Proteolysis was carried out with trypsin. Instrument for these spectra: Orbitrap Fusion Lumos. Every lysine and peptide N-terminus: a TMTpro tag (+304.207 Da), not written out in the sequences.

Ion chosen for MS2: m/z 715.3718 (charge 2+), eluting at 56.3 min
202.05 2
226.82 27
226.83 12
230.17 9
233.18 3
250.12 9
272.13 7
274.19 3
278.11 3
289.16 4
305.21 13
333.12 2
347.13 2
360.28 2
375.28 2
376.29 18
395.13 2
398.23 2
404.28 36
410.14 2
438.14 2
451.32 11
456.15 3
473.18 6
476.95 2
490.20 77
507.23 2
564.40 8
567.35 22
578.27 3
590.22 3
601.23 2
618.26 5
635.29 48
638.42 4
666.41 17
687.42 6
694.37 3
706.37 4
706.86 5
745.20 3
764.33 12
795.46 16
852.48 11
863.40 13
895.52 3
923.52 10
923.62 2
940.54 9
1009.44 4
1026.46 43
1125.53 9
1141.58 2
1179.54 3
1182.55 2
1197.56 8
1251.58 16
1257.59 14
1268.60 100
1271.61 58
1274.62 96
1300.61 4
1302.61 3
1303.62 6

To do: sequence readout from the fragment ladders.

In neutral form, the 2+ precursor at m/z 715.3718 has a mass of 1428.729 Da.

y-ion series, C-terminus onward, starting at 19.018 (water plus a proton):
y2 289.16: +270.14 = perhaps N + R (order unknown)
y? 507.23: +218.07 = perhaps A + M(+15.99), or M + S (order unknown)
y? 578.27: +71.04 = A
y? 635.29: +57.02 = G
y? 764.33: +129.04 = E
y? 863.40: +99.07 = V
y? 1026.46: +163.06 = Y
Step from the last y ion to MH+: 403.28 = V with the terminal +304.21

The b ions, taken from the N-terminus, build up from a proton (1.007):
b1 404.28: +403.27 = V with the terminal +304.21
b2 567.35: +163.07 = Y
b3 666.41: +99.06 = V
b4 795.46: +129.05 = E
b5 852.48: +57.02 = G
b6 923.52: +71.04 = A
b? 1141.58: +218.06 = perhaps A + M(+15.99), or M + S (order unknown)
From the end of the b ladder to the whole peptide (MH+, less water): 270.15 = perhaps N + R (order unknown)

These steps get as far as VYVEGA{218.06}{270.14}, leaving the gaps open.

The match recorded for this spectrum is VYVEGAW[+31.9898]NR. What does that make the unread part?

The gap of 218.06 is W[+31.9898], calculated 218.069.
The gap of 270.14 is NR, calculated 270.144.
The whole peptide comes to 1428.732 Da, against 1428.729 measured.

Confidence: 90%
Ion assignments: 272.13 y2-17 | 289.16 y2 | 305.21 tag ion | 333.12 internal W[+31.9898]N | 347.13 internal GAW[+31.9898] | 376.29 a1 | 404.28 b1 | 490.20 y3-17 | 507.23 y3 | 567.35 b2 | 578.27 y4 | 618.26 y5-17 | 635.29 y5 | 638.42 a3 | 666.41 b3 | 706.37 prec-18^2 | 706.86 prec-17^2 | 764.33 y6 | 795.46 b4 | 852.48 b5 | 863.40 y7 | 895.52 a6 | 923.52 b6 | 1009.44 y8-17 | 1026.46 y8 | 1141.58 b7